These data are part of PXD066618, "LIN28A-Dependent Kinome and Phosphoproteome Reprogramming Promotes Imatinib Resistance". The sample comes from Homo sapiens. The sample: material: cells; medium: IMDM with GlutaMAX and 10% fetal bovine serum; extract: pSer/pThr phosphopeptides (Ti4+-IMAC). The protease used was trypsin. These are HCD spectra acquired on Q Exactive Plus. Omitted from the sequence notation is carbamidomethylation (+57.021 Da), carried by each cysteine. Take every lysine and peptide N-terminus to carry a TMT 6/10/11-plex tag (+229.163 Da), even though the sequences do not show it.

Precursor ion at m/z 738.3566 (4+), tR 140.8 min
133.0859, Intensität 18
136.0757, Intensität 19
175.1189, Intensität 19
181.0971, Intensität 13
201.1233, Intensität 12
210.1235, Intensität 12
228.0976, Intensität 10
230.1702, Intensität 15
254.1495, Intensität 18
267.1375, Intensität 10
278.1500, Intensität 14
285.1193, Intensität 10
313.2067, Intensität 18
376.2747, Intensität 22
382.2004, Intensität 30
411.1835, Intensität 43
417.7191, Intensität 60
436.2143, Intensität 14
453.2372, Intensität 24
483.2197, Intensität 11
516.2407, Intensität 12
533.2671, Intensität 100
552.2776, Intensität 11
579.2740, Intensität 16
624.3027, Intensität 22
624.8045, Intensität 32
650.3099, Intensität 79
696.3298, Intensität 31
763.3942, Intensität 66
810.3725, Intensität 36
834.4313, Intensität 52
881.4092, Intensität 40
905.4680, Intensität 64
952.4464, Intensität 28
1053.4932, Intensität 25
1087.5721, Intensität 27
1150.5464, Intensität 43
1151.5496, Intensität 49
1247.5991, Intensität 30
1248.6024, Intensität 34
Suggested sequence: T[Phospho]PAALAALS[Phospho]LTGSGTPPTAANYPSSSR at M+2 [55%]; T[Phospho]PAALAALSLTGSGT[Phospho]PPTAANYPSSSR at M+2 [20%]; T[Phospho]PAALAALSLTGS[Phospho]GTPPTAANYPSSSR at M+2 [15%]; T[Phospho]PAALAALSLT[Phospho]GSGTPPTAANYPSSSR at M+2 [5%]
These differ only in where the modification sits.
Protein match: Serine/arginine repetitive matrix protein 2 (SRRM2, Q9UQ35) | Protein positions: 2302-2328 | Species: Homo sapiens
Ions assigned (top candidate):
  136.0757 Imm-Y
  175.1189 y1+
  230.1702 cleaved tag
  267.1375 y5++
  411.1835 b1+
  436.2143 y4+
  516.2407 y5-NH3+
  533.2671 y5+
  552.2776 int(PPTAAN)
  579.2740 b3+
  624.3027 y12++
  624.8045 y12++ isotope
  650.3099 b4+
  696.3298 y6+
  763.3942 b5+
  810.3725 y7+
  834.4313 b6+
  881.4092 y8+
  905.4680 b7+
  952.4464 y9+
  1053.4932 y10+
  1087.5721 b9-H3PO4+
  1150.5464 y11+
  1151.5496 y11+ isotope
  1247.5991 y12+
  1248.6024 y12+ isotope